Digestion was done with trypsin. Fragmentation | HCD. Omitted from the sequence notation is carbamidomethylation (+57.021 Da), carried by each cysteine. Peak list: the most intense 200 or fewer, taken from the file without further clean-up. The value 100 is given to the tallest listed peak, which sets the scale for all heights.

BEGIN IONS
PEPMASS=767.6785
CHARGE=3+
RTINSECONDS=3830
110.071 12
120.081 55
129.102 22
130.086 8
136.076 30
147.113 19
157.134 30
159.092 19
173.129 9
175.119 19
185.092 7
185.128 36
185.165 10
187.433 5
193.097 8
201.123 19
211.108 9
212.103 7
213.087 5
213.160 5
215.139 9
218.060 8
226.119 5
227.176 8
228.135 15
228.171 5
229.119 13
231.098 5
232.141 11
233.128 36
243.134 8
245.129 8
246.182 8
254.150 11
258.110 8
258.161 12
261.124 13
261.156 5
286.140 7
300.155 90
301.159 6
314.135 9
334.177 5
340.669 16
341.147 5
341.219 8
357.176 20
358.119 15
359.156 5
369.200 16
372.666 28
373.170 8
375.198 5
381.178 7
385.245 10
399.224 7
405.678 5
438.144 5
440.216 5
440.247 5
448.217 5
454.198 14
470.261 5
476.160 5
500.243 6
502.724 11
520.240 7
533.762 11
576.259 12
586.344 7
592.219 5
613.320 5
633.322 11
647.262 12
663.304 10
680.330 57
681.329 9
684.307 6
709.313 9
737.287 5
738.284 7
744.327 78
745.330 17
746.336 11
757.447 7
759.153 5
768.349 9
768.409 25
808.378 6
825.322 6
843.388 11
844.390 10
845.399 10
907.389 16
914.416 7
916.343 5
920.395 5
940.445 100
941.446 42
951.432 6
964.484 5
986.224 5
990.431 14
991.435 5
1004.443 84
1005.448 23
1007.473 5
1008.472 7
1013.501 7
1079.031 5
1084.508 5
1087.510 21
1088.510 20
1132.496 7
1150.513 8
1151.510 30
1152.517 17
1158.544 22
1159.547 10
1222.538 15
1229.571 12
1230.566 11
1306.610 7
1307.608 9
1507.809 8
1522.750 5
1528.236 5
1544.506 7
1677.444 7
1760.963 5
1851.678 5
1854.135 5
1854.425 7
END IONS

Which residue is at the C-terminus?
Arginine, written R.

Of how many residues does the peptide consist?
A total of 21 residues.

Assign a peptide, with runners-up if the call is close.
LADLGYGCGTAAFPYPM[Oxidation]MHGR
Match confidence: 90%
Next best: LADLGYGCGTAAFPYPMM[Oxidation]HGR 10%
The site of the modification is ambiguous.

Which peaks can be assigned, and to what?
y8-CH4SO 940.445, b3 300.155, y8 1004.443, y6 744.327, y6-CH4SO 680.330, imm F 120.081, y8-CH4SO iso1 941.446, b2 185.128, PY-CO internal 233.128, imm Y 136.076, a2 157.134, y9 1151.510, y6²⁺ 372.666, y8 iso1 1005.448, y10-CH4SO 1158.544, y9-CH4SO 1087.510, ADLG internal 357.176, y9-CH4SO iso1 1088.510, DL-CO internal 201.123, y1 175.119, y9 iso1 1152.517, y6 iso1 745.330, b9 907.389, y3 369.200, y6-CH4SO²⁺ 340.669, y10 1222.538, y7²⁺ 454.198, b10-H2O 990.431, PY internal 261.124, DL internal 229.119, imm H 110.071, y9²⁺ 576.259, b6 633.322, y2 232.141, y6 iso2 746.336, y7-CH4SO 843.388, y8²⁺ 502.724, y7-CH4SO iso2 845.399, y7-CH4SO iso1 844.390, y10-CH4SO iso1 1159.547, y6-CH4SO iso1 681.329, y6²⁺ iso1 373.170, GC internal 218.060, FP internal 245.129, b12 1150.513, DLG internal 286.140, b3 iso1 301.159, y4 500.243, b5 470.261, LGY internal 334.177, GYGC internal 438.144, b10-H2O iso1 991.435

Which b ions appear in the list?
b2, b3, b5, b6, b9 and b12.

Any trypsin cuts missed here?
Missed cleavages: none.